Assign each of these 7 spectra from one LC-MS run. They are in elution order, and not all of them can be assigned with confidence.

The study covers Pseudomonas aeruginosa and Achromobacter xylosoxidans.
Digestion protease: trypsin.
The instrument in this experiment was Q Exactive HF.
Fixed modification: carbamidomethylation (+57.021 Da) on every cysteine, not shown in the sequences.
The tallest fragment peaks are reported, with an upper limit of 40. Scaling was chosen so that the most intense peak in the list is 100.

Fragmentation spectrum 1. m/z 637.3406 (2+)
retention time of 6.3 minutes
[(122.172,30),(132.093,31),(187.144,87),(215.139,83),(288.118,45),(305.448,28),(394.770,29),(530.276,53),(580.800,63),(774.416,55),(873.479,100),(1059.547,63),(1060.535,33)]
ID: ITGEVENQQKK
Probability correct: 0.90
Matched peaks:
m/z 187.14: a2
m/z 215.14: b2
m/z 288.12: TGE internal
m/z 530.28: y9(2+)
m/z 580.80: y10(2+)
m/z 774.42: y6
m/z 873.48: y7
m/z 1059.55: y9

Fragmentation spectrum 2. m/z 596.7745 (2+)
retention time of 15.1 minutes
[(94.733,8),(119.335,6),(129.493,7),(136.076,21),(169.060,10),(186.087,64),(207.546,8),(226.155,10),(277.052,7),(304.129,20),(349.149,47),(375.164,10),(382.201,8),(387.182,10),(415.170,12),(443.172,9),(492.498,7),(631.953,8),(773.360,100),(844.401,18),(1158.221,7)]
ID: ANYAPANCPKS
Probability correct: 0.90
Matched peaks:
m/z 136.08: immonium Y
m/z 169.06: b2-17
m/z 186.09: b2
m/z 226.16: PK internal
m/z 349.15: b3
m/z 387.18: y7(2+)
m/z 443.17: PANC internal
m/z 773.36: y7
m/z 844.40: y8

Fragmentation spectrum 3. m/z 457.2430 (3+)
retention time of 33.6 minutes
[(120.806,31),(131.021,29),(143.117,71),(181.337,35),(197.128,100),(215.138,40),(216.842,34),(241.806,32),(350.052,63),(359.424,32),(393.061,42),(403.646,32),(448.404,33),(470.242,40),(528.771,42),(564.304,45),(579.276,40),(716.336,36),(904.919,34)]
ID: EIAVQLHAVM(ox)DK
Probability correct: 0.90
Matched peaks:
m/z 215.14: a2
m/z 470.24: y8-18(2+)
m/z 528.77: y9(2+)
m/z 564.30: y10(2+)
m/z 579.28: y5
m/z 716.34: y6

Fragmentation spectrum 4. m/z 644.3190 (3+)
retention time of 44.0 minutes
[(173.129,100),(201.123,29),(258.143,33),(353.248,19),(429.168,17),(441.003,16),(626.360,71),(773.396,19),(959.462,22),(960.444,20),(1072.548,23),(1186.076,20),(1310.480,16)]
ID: SLGLTEEELDAM(ox)PPEKR
Probability correct: 0.90
Matched peaks:
m/z 173.13: a2
m/z 201.12: b2
m/z 258.14: b3
m/z 626.36: y5
m/z 773.40: y6
m/z 959.46: y8
m/z 1072.55: y9

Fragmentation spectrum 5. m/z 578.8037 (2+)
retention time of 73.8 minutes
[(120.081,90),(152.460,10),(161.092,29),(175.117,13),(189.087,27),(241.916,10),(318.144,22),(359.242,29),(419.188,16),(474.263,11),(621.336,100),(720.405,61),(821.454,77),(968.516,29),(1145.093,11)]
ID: TSFTVFDLAR
Probability correct: 0.99
Matched peaks:
m/z 120.08: immonium F
m/z 161.09: a2
m/z 175.12: y1
m/z 189.09: b2
m/z 318.14: b3-18
m/z 359.24: y3
m/z 419.19: b4-18
m/z 474.26: y4
m/z 621.34: y5
m/z 720.41: y6
m/z 821.45: y7
m/z 968.52: y8

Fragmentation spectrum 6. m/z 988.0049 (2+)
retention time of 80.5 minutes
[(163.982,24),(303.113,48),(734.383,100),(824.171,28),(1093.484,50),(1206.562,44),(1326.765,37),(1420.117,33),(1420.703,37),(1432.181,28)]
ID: AAELGLTIIEDDPYGELR
Probability correct: 0.60
Alternatives: none of these (0.40)
Matched peaks:
m/z 734.38: y6
m/z 1093.48: y9
m/z 1206.56: y10
m/z 1420.70: y12

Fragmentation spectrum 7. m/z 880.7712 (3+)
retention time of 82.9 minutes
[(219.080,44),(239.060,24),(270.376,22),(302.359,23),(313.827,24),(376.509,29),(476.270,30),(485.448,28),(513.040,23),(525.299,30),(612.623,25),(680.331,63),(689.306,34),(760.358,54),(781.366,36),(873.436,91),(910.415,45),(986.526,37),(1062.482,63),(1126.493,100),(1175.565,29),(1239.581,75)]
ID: AM(ox)LEDIAILTGGTVISEETGM(ox)SLEK
Probability correct: 0.90
Matched peaks:
m/z 219.08: b2
m/z 476.27: y4
m/z 680.33: y6
m/z 689.31: b6
m/z 760.36: b7
m/z 781.37: y7
m/z 873.44: b8
m/z 910.42: y8
m/z 986.53: b9
m/z 1126.49: y10
m/z 1239.58: y11